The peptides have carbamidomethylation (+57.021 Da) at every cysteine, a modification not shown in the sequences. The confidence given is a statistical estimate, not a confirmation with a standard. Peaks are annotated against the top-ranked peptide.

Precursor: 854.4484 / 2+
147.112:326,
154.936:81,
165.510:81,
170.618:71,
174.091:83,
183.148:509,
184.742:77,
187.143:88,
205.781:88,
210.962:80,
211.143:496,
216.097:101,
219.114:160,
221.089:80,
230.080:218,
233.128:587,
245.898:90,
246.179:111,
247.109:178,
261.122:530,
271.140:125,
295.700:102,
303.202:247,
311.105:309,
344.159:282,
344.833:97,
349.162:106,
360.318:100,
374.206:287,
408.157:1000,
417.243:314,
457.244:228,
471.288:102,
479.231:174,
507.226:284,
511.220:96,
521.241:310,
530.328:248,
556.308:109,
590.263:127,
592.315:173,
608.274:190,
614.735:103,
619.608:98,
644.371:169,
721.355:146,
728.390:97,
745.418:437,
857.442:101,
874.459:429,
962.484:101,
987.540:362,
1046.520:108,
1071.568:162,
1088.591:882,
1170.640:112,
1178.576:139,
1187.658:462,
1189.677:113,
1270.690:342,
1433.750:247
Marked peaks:
y1	147.11
y2	246.18
y3	303.20
y4	417.24
y5	530.33
y6	644.37
y7	745.42
y8	874.46
y9	987.54
y10	1088.59
y11	1187.66
b2	211.14
b3	374.21
b4	521.24
b6	721.36
b10	1178.58
y7-NH3	728.39
y10-NH3	1071.57
y11-NH3	1170.64
y12-CH4SO	1270.69
y13-CH4SO	1433.75
b4-CH4SO	457.24
b5-CH4SO	556.31
b9-H2O	1046.52
a2	183.15
internal TN	216.10
internal M(ox)V-CO	219.11
internal PY-CO	233.13
internal M(ox)V	247.11
internal PY	261.12
internal NGV	271.14
internal YM(ox)	311.11
internal PYM(ox)	408.16
internal PYM(ox)V	507.23
internal YM(ox)VT	511.22
internal PYM(ox)VT	608.27
Proposed peptide: LPYM(ox)VTLETNLNGVK (99%)
Modifications: oxidation on M4
Formula: C76H126N18O24S
Theoretical neutral mass: 1706.8913 Da
Mass error: -5.3 ppm
Matched intensity: 79%
Bonds covered: 13 of 14
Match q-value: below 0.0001
Source protein: Endonuclease/exonuclease/phosphatase (Fjoh_0074, A5FNW0)
Neutral mass: 1706.882 Da

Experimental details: The biological material was derived from Flavobacterium johnsoniae UW101. Experimental condition: strain: UW101; material: soluble fraction; extract: SDS-PAGE gel bands, trypsin digest. Proteins were cut into peptides with trypsin. What were the spectra measured on? Orbitrap Fusion Lumos.